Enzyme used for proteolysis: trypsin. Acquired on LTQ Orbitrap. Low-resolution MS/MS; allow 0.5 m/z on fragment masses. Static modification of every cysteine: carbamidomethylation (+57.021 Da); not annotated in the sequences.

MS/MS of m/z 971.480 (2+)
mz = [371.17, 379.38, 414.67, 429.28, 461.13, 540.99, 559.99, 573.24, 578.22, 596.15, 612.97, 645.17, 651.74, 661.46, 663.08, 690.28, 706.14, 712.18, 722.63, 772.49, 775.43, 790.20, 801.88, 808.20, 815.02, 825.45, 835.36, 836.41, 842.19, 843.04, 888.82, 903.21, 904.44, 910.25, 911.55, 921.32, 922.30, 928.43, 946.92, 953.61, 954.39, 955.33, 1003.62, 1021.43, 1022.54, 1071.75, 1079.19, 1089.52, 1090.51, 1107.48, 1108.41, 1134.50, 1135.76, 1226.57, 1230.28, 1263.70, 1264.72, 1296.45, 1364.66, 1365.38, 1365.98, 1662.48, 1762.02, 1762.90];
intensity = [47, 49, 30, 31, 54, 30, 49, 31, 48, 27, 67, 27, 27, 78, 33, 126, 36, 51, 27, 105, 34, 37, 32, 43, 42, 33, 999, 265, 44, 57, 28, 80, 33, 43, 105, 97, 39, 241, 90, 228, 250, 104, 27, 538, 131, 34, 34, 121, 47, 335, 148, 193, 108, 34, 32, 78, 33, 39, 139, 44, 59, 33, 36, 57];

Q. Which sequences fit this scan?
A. EEYGVTELGEPSNSAVVR(+6.02) (very high)

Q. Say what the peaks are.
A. 461.13 (b4-H2O), 578.22 (b5), 790.20 (b7-H2O), 808.20 (b7), 835.36 (y8), 836.41 (y8 isotope), 903.21 (b8-H2O), 921.32 (b8), 922.30 (b8 isotope), 1021.43 (y10), 1022.54 (y10 isotope), 1089.52 (b10-H2O), 1090.51 (b10-H2O isotope), 1107.48 (b10), 1108.41 (b10 isotope), 1134.50 (y11), 1263.70 (y12), 1264.72 (y12 isotope), 1364.66 (y13)

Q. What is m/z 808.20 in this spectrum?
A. The ion b7 gives the peak at m/z 808.20; it corresponds to the first 7 residues (EEYGVTE), charge 1+.

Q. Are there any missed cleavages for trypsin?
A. Zero missed sites.

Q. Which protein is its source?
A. Interferon-induced transmembrane protein 2 (Ifitm2, Q99J93), residues 24 to 41 (other genes whose proteins hold it: 1).

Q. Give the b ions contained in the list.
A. b5, b7, b8 and b10.